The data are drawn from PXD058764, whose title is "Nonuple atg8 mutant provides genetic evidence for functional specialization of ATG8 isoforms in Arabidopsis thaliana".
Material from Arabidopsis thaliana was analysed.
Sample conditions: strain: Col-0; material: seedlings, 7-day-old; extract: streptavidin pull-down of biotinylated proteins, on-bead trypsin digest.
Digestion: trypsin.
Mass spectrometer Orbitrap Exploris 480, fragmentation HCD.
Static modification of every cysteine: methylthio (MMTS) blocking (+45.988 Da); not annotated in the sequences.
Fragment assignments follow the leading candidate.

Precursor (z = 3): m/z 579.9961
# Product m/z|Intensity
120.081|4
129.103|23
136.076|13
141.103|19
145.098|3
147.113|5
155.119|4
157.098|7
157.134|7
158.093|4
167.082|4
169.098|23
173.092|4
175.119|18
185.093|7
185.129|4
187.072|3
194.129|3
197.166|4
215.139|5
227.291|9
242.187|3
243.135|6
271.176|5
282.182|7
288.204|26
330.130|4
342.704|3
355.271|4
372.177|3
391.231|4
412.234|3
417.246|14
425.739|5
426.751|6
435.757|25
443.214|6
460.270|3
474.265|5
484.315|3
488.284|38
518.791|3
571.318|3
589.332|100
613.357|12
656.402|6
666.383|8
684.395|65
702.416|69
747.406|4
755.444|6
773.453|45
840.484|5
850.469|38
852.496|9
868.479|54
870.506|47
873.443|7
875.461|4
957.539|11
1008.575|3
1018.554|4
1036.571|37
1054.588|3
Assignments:
| m/z | ion |
|---|---|
| 175.119 | y1 +R |
| 288.204 | y2 +L |
| 417.246 | y3 +E |
| 488.284 | y4 +A |
| 589.332 | y5 +T |
| 702.416 | y6 +L |
| 773.453 | y7 +A |
| 870.506 | y8 +P |
| 435.757 | y8^2+ |
| 957.539 | y9 +S |
| 1054.588 | y10 +P |
| 242.187 | b2 +KL |
| 355.271 | b3 +L |
| 484.315 | b4 +E |
| 613.357 | b5 +E |
| 684.395 | b6 +A |
| 342.704 | b6^2+ |
| 391.231 | b7^2+ +P |
| 868.479 | b8 +S |
| 1036.571 | b10 +PA |
| 518.791 | b10^2+ |
| 158.093 | y1-NH3 |
| 271.176 | y2-NH3 |
| 571.318 | y5-H2O |
| 755.444 | y7-H2O |
| 852.496 | y8-H2O |
| 426.751 | y8-H2O^2+ |
| 666.383 | b6-H2O |
| 850.469 | b8-H2O |
| 425.739 | b8-H2O^2+ |
| 474.265 | b9-H2O^2+ |
| 1018.554 | b10-H2O |
| 656.402 | a6 |
| 840.484 | a8 |
| 1008.575 | a10 |
| 141.103 | AP-CO internal |
| 145.098 | TA-CO internal |
| 157.098 | PS-CO internal |
| 157.134 | AL-CO internal |
| 167.082 | PS-H2O internal |
| 169.098 | AP internal |
| 173.092 | TA internal |
| 185.093 | PS internal |
| 185.129 | AL internal |
| 215.139 | LT internal |
| 243.135 | LE internal |
| 282.182 | PAL internal |
| 330.130 | EEA internal |
| 372.177 | LEE internal |
| 443.214 | LEEA internal |
Rank 1: KLLEEAPSPALTAELR (prob. 99%)
Modifications: none
Chemical formula: C77H132N20O25
Mass error: -0.4 ppm
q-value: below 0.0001
Neutral mass: 1736.966 Da